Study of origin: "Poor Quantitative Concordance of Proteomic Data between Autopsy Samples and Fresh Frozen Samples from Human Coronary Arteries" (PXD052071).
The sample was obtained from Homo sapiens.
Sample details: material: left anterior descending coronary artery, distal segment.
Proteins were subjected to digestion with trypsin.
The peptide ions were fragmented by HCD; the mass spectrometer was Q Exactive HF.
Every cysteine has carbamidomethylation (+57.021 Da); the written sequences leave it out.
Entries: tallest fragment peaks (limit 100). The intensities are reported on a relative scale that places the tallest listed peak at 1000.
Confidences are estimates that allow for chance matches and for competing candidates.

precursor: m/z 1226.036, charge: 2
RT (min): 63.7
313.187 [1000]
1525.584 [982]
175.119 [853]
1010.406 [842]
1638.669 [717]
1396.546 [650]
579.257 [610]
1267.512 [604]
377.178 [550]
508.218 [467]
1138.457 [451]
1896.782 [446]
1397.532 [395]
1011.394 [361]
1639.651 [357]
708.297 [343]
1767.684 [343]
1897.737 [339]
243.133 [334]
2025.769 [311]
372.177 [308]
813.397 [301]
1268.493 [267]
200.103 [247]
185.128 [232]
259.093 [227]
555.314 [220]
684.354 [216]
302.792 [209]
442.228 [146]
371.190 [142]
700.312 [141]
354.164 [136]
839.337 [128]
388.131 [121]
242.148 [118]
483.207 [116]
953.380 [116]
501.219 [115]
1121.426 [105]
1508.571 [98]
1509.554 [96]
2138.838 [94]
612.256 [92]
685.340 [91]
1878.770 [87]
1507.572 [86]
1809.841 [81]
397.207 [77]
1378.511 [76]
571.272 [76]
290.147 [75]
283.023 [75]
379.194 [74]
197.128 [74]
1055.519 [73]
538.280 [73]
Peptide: IAQLEEELEEEQGNMEAMSDR - 0.99
Modifications: none | Intensity explained: 72% | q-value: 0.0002 | Measured neutral mass: 2450.057 Da | Stretches of unproven order: I1-A2, L4-E5
What each peak is:
  175.119 y(1)+
  290.147 y(2)+
  377.178 y(3)+
  508.218 y(4)+
  579.257 y(5)+
  708.297 y(6)+
  839.337 y(7)+
  953.380 y(8)+
  1010.406 y(9)+
  1138.457 y(10)+
  1267.512 y(11)+
  1396.546 y(12)+
  1525.584 y(13)+
  1638.669 y(14)+
  185.128 b(2)+
  313.187 b(3)+
  555.314 b(5)+
  684.354 b(6)+
  813.397 b(7)+
  1055.519 b(9)+
  1121.426 y(10)-NH3+
  1507.572 y(13)-H2O+
  1508.571 y(13)-NH3+
  200.103 AQ internal
  242.148 QL internal
  243.133 LE internal
  259.093 EE internal
  354.164 LEE-H2O internal
  371.190 QLE internal
  372.177 LEE internal
  442.228 AQLE internal
  501.219 LEEE internal